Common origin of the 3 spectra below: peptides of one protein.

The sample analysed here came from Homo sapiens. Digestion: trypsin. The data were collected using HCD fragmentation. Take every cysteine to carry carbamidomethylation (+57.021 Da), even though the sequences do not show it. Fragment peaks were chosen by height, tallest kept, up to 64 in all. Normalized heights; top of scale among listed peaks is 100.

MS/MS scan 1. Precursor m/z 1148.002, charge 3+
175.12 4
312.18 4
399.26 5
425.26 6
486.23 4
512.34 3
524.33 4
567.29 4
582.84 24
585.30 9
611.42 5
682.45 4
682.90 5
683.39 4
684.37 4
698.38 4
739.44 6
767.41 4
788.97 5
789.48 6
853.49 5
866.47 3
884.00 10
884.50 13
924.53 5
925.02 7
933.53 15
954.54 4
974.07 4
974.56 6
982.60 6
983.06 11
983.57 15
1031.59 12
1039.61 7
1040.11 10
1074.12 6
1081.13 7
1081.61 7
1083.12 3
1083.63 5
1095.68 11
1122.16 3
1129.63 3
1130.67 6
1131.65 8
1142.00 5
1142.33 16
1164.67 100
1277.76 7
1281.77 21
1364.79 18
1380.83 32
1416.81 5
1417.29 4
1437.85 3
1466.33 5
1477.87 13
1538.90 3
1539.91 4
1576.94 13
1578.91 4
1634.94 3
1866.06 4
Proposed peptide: ITALLVAGSRLWVGTGNGVVISIPLTETVVLHR
Assignment confidence: 0.99
Alternative assignments: none in contention
Peak annotations: [(175.12, "y1"), (312.18, "y2"), (399.26, "b4"), (425.26, "y3"), (512.34, "b5"), (524.33, "y4"), (582.84, "y10^2"), (611.42, "b6"), (682.45, "b7"), (682.90, "y12^2"), (739.44, "y13^2"), (788.97, "y14^2"), (789.48, "y14^2 isotope"), (853.49, "y7"), (884.00, "b18^2"), (884.50, "b18^2 isotope"), (924.53, "b19-H2O^2"), (925.02, "b19-NH3^2"), (933.53, "b19^2"), (954.54, "y8"), (974.07, "b20-H2O^2"), (974.56, "b20-NH3^2"), (982.60, "b10"), (983.06, "b20^2"), (983.57, "b20^2 isotope"), (1031.59, "y20^2"), (1039.61, "b21^2"), (1040.11, "b21^2 isotope"), (1074.12, "b22-H2O^2"), (1081.13, "y21^2"), (1083.12, "b22^2"), (1095.68, "b11"), (1130.67, "b23-H2O^2"), (1142.00, "prec-H2O^3"), (1142.33, "prec-NH3^3"), (1164.67, "y10"), (1277.76, "y11"), (1281.77, "b12"), (1364.79, "y12"), (1380.83, "b13"), (1437.85, "b14"), (1477.87, "y13"), (1538.90, "b15"), (1539.91, "b15 isotope"), (1576.94, "y14"), (1578.91, "y30^2"), (1866.06, "b19")]

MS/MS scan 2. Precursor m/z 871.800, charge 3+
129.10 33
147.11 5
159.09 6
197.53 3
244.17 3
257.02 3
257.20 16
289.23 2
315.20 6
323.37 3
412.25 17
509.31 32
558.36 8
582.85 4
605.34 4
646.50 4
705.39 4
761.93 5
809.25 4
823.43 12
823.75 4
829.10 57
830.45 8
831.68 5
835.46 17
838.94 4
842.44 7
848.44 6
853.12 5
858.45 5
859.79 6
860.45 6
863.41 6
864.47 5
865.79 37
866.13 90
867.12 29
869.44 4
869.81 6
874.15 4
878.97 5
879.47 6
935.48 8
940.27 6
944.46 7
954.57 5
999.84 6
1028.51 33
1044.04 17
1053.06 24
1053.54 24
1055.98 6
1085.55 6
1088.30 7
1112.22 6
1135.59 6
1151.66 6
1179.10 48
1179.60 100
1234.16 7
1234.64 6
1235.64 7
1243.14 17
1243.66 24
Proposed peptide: KKSTIWQFFSRLFSSSSSPPPAK
Assignment confidence: 0.99
Alternative assignments: none in contention
Peak annotations: [(129.10, "b2^2"), (147.11, "y1"), (159.09, "immonium W"), (257.20, "b2"), (315.20, "y3"), (412.25, "y4"), (509.31, "y5"), (558.36, "b5"), (705.39, "b11^2"), (761.93, "b12^2"), (829.10, "y22^3"), (835.46, "b13^2"), (865.79, "prec-H2O^3"), (866.13, "prec-NH3^3"), (878.97, "b14^2"), (879.47, "b14^2 isotope"), (935.48, "y17^2"), (944.46, "y10"), (1028.51, "y18^2"), (1044.04, "b18-H2O^2"), (1135.59, "y20^2"), (1179.10, "y21^2"), (1179.60, "y21^2 isotope"), (1234.64, "y22-NH3^2"), (1243.14, "y22^2")]

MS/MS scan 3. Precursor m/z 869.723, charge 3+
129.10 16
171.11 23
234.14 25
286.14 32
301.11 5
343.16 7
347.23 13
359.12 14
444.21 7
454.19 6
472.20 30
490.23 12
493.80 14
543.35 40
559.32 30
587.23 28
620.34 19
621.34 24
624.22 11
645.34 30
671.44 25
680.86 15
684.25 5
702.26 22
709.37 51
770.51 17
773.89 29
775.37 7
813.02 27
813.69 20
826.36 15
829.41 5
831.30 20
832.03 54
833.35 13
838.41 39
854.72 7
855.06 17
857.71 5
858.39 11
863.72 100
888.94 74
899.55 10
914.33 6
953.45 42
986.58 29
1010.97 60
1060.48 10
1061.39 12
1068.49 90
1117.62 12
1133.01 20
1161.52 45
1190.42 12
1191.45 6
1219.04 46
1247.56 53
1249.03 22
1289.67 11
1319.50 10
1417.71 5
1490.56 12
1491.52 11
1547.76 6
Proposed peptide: IGDGEDDETEEGAGDMSQ[Deamidated]VKPVLSK
Assignment confidence: 0.99
Alternative assignments: none in contention
Peak annotations: [(129.10, "y1-H2O"), (171.11, "b2"), (234.14, "y2"), (286.14, "b3"), (301.11, "GAGD internal"), (343.16, "b4"), (347.23, "y3"), (359.12, "GDGE internal"), (444.21, "a5"), (454.19, "b5-H2O"), (472.20, "b5"), (493.80, "y9^2"), (543.35, "y5"), (559.32, "y10^2"), (587.23, "b6"), (645.34, "y12^2"), (671.44, "y6"), (680.86, "y13^2"), (684.25, "b7-H2O"), (702.26, "b7"), (709.37, "y14^2"), (770.51, "y7"), (773.89, "y15^2"), (813.02, "y23^3"), (829.41, "y16-H2O^2"), (831.30, "b8"), (832.03, "y24^3"), (838.41, "y16^2"), (863.72, "prec-H2O^3"), (888.94, "y17^2"), (899.55, "y8"), (914.33, "b9-H2O"), (953.45, "y18^2"), (986.58, "y9"), (1010.97, "y19^2"), (1061.39, "b10"), (1068.49, "y20^2"), (1117.62, "y10"), (1133.01, "y21^2"), (1161.52, "y22^2"), (1190.42, "b11"), (1219.04, "y23^2"), (1289.67, "y12")]

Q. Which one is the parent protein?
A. C-Jun-amino-terminal kinase-interacting protein 3 (MAPK8IP3, Q9UPT6).

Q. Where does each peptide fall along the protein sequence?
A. KKSTIWQFFSRLFSSSSSPPPAK (568-590), ITALLVAGSRLWVGTGNGVVISIPLTETVVLHR (1147-1179), IGDGEDDETEEGAGDMSQVKPVLSK (1296-1320).

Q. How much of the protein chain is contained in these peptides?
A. They cover 81 of 1336 residues (6%).